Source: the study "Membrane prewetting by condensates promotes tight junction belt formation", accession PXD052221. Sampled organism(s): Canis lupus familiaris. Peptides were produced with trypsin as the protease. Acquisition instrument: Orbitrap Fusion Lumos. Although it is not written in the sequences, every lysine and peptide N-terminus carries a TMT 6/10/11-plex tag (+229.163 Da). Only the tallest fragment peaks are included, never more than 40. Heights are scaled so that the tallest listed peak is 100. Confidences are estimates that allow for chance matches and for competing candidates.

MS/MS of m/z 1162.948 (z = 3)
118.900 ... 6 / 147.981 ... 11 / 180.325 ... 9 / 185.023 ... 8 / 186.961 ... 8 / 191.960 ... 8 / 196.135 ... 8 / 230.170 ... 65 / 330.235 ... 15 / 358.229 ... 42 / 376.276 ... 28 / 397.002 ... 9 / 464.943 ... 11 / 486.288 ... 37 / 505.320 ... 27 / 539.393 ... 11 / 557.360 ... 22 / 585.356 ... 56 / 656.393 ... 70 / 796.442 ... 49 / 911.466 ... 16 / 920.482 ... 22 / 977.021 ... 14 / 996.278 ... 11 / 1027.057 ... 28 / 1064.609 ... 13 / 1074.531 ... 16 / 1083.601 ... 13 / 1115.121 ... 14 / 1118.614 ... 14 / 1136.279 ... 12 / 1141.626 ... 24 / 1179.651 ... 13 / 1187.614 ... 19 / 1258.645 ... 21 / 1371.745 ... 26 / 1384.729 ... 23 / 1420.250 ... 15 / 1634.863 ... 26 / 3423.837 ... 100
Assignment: QQVAPM[+15.9949]DDETGKELVLALYDYQEK
Certainty: confident
Alternatives: nothing close
Modified residues: oxidation on M6
Molecular formula: C146[13C]12H251N32[15N]3O50S
Calculated mass: 3485.8208 Da
Share of listed intensity explained: 54%
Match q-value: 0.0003
Order taken from the database: P5-V15, Y21-Q22
Fragment assignments: 230.170 = tag ion, 330.235 = a1, 358.229 = b1, 376.276 = y1, 486.288 = b2, 505.320 = y2, 557.360 = a3, 585.356 = b3, 656.393 = b4, 796.442 = y4, 911.466 = y5, 1074.531 = y6, 1187.614 = y7, 1258.645 = y8, 1371.745 = y9